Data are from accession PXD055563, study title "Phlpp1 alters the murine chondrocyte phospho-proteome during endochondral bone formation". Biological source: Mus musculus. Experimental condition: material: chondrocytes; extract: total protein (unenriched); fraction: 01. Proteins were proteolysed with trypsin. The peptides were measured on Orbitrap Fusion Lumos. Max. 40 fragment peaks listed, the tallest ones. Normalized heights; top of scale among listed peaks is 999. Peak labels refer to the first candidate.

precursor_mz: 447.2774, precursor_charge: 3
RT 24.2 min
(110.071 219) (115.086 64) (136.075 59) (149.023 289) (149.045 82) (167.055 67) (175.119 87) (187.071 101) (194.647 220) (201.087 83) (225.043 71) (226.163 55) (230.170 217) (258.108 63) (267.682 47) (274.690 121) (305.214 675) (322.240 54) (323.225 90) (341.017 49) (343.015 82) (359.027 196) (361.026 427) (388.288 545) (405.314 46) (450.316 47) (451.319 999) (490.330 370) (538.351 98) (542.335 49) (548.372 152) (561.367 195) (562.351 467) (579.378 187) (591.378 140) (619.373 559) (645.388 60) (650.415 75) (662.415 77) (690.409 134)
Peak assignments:
451.319	y1
305.214	cleaved tag
619.373	b3
562.351	y2-17
490.330	b2
561.367	y2-18
579.378	y2
591.378	a3
690.409	b4
662.415	a4
650.415	y3
258.108	GEA internal
226.163	y1^2+
405.314	a1
Shortlist:
#1 K(tmtpro)GEAAQK(tmtpro)	0.80
#2 something else	0.20
Measured neutral mass: 1338.810 Da